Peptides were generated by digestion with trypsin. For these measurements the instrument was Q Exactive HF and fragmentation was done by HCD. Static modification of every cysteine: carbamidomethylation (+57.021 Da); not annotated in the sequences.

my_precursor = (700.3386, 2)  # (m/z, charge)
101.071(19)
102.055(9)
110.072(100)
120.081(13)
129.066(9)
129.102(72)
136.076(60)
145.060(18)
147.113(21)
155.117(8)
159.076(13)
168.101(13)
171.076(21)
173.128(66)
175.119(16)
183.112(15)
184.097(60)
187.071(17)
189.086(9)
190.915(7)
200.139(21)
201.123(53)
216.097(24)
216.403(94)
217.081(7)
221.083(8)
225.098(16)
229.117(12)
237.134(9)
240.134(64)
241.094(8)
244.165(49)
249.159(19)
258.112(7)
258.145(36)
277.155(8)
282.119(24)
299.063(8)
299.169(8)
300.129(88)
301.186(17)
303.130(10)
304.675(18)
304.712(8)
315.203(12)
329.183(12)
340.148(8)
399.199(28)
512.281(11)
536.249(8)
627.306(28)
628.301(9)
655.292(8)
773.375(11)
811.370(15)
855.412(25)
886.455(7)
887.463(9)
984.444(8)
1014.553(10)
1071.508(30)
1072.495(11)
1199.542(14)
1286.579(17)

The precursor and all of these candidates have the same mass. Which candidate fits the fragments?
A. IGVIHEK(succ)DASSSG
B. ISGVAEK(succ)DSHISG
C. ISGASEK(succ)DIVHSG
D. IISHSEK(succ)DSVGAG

Selected: C, ISGASEK(succ)DIVHSG.

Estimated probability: 0.90
Ions assigned:
101.071,int GA-CO
102.055,imm. E
110.072,imm. H
129.066,int GA
145.060,y2-H2O
159.076,int AS
173.128,a2
183.112,b2-H2O
189.086,int SE-CO
201.123,b2
216.097,int SGA
217.081,int SE
225.098,int HS
229.117,int DI
237.134,int VH
240.134,b3-H2O
258.145,b3
282.119,y3-H2O
300.129,y3
301.186,a4
303.130,int SGAS
329.183,b4
399.199,y4
512.281,y5
536.249,y9²⁺
627.306,y6
773.375,b7
855.412,y7
984.444,y8
1071.508,y9
1199.542,y11
1286.579,y12